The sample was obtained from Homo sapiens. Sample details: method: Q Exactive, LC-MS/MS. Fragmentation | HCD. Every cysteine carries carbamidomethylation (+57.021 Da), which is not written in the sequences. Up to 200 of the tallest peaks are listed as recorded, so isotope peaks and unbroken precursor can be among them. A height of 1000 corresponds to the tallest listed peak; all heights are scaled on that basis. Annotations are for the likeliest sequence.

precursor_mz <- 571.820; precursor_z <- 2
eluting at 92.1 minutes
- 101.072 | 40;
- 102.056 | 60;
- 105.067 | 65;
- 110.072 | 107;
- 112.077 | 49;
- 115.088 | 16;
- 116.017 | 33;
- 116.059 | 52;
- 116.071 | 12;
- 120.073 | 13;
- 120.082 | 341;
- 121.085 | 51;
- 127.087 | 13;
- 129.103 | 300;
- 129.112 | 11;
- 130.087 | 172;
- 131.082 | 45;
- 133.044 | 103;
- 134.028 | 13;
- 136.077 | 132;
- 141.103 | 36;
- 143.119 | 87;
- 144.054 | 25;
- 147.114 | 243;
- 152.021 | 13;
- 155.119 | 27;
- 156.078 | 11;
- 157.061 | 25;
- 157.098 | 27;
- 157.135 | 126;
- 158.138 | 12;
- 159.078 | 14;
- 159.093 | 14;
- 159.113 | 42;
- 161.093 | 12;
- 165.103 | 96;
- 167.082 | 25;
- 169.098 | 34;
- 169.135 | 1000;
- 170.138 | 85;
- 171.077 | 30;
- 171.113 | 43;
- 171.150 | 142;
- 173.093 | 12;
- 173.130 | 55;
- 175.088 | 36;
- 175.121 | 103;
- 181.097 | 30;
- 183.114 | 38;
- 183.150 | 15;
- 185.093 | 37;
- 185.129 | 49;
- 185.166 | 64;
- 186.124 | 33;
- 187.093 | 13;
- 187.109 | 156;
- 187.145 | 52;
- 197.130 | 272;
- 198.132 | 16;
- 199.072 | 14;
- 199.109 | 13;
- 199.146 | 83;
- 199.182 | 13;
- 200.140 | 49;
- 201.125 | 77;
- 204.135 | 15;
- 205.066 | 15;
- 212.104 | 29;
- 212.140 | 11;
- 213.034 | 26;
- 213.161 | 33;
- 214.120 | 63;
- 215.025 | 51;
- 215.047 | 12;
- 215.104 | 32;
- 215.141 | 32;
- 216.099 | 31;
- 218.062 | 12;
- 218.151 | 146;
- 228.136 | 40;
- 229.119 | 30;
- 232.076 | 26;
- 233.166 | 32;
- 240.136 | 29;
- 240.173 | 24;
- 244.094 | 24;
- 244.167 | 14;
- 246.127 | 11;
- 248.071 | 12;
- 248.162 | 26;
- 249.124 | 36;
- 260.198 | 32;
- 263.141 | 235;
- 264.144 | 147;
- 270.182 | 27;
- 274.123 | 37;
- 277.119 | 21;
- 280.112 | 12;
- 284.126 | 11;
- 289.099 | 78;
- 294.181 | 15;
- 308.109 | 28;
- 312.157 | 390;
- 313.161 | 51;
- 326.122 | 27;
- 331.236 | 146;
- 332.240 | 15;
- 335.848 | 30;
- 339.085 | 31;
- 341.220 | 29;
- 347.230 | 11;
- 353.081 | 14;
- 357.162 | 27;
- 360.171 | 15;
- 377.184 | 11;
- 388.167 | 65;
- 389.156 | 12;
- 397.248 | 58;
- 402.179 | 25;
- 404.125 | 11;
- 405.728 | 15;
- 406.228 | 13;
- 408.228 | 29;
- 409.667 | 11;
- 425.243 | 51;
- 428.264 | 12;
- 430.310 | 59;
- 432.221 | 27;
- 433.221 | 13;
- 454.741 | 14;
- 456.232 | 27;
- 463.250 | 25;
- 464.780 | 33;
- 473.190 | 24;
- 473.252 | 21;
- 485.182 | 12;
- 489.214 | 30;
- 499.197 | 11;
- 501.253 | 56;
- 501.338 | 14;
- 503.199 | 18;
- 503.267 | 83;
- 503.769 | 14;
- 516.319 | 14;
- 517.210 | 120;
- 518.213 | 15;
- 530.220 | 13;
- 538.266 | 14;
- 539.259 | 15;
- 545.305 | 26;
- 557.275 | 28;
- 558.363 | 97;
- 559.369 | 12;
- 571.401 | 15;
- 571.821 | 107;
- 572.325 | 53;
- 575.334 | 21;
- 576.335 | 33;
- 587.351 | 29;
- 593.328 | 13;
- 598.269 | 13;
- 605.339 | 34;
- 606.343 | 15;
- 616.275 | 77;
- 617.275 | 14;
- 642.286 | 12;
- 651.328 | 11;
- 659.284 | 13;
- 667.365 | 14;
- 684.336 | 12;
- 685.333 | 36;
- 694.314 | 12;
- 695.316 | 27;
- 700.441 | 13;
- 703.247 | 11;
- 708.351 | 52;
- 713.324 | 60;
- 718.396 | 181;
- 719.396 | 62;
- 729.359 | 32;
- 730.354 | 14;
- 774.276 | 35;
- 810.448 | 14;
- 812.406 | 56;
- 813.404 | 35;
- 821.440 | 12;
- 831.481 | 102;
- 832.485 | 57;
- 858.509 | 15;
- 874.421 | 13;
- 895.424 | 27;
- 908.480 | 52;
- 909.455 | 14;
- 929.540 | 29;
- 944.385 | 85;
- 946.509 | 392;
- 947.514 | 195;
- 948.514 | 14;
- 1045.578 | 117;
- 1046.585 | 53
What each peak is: y1-18 = 129.103, y1-17 = 130.087, imm C(cam) = 133.044, int(AV-28) = 143.119, y1 = 147.114, int(LA-28) = 157.135, int(LA-28) 13C = 158.138, a2 = 169.135, a2 13C = 170.138, int(AV) = 171.113, int(LA) = 185.129, int(VL-28) = 185.166, int(VN[+0.9840]-28) = 187.109, b2 = 197.130, b2 13C = 198.132, y2-18 = 200.140, y2-17 = 201.125, int(VL) = 213.161, int(VN[+0.9840]) = 215.104, int(CG) = 218.062, y2 = 218.151, int(GAV) = 228.136, int(N[+0.9840]L) = 229.119, int(LC-28) = 246.127, int(LC) = 274.123, int(CGA) = 289.099, b3 = 312.157, b3 13C = 313.161, y3 = 331.236, y3 13C = 332.240, int(GAVL) = 341.220, int(CGAV) = 388.167, a4 = 397.248, b4 = 425.243, y4 = 430.310, y5 = 501.338, y6 = 558.363, y6 13C = 559.369, prec^2+ = 571.821, prec^2+ 13C = 572.325, b7-18 = 695.316, y7 = 718.396, y7 13C = 719.396, b8 = 812.406, b8 13C = 813.404, y8 = 831.481, y8 13C = 832.485, y9 = 946.509, y9 13C = 947.514, y9 13C2 = 948.514, y10 = 1045.578, y10 13C = 1046.585
Peptide: PVN[+0.9840]LCGAVLAK - 99%
Modifications: deamidation on N3 | Intensity explained: 53% | Residues whose order the peaks leave open: none